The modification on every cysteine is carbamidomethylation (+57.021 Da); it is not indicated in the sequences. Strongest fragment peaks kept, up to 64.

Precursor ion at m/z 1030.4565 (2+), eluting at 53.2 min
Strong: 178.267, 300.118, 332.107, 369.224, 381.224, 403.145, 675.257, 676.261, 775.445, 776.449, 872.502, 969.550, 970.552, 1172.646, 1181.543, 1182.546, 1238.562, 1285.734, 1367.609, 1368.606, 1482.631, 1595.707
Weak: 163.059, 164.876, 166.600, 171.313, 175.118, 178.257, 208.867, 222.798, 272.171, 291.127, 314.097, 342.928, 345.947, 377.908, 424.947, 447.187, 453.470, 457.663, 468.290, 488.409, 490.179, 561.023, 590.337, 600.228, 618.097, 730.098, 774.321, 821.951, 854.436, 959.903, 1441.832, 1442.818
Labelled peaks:
y(3) 369.224
y(11) 1238.562
y(13) 1482.631
y(12)+i 1368.606
y(10)+i 1182.546
y(12) 1367.609
b(3)-H2O 300.118
y(14) 1595.707
y(10) 1181.543
y(7) 854.436
b(4)-H2O 447.187
y(4) 468.290
y(1) 175.118
y(2) 272.171
Proposed peptides:
#1 ESTFLDEGPDDEQEVPPR: very high, 99%
Error: -1.6 ppm | Backbone bonds with an ion: 10 of 17 | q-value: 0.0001 | From protein: Microtubule associated protein 1A (MAP1A, A0A096NSP2) | Residues: 1741-1758 | Neutral mass: 2058.898 Da

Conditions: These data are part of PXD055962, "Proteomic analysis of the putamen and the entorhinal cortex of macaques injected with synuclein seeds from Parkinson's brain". Sample details: organism: Papio (baboon). The digestion used trypsin. Spectra from Orbitrap Fusion Lumos, fragmentation method HCD.